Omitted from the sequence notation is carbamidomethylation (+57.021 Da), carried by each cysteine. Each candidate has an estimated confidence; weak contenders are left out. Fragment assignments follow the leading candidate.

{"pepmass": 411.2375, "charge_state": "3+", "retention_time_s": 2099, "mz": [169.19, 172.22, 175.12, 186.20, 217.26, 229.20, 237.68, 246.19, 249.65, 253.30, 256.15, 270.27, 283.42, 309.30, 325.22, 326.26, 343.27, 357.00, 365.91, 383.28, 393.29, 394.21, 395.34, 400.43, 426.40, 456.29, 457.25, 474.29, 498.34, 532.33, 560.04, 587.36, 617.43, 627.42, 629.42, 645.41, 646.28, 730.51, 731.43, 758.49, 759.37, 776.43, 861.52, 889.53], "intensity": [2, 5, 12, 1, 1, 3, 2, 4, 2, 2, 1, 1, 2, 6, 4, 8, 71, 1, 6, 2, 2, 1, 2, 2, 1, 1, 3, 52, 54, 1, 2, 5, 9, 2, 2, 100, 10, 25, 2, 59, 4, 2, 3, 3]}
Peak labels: b5 = 645.41 | y3 = 343.27 | b6 = 758.49 | b4 = 498.34 | y4 = 474.29 | a6 = 730.51 | y1 = 175.12 | b5 isotope = 646.28 | a5 = 617.43 | y3-NH3 = 326.26 | y3 2+ = 172.22 | y5 = 587.36 | b6 isotope = 759.37 | y2 = 246.19 | y3-H2O = 325.22 | y4-NH3 = 457.25 | b7 = 889.53 | y2-NH3 = 229.20
Candidate peptides: {"IRLDFIMPAR": "very strong, 99%"}
Molecular formula: C56H94N16O13S
Theoretical neutral mass: 1230.6907 Da
Precursor mass error: -0.0 ppm
Precursor neutral mass: 1230.691 Da

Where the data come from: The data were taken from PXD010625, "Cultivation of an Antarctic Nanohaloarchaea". Sample details: run type: fraction series; organism: Candidatus Nanohaloarchaeum antarcticus with Halorubrum lacusprofundi (enrichment co-culture); material: cells (whole cell protein extract); extract: SDS-PAGE gel slice, in-gel trypsin digest; fraction: gel slice 52-95 kDa. The proteins were cleaved with trypsin. The spectra were recorded on Orbitrap Fusion Lumos. Low-resolution MS/MS; allow 0.5 m/z on fragment masses.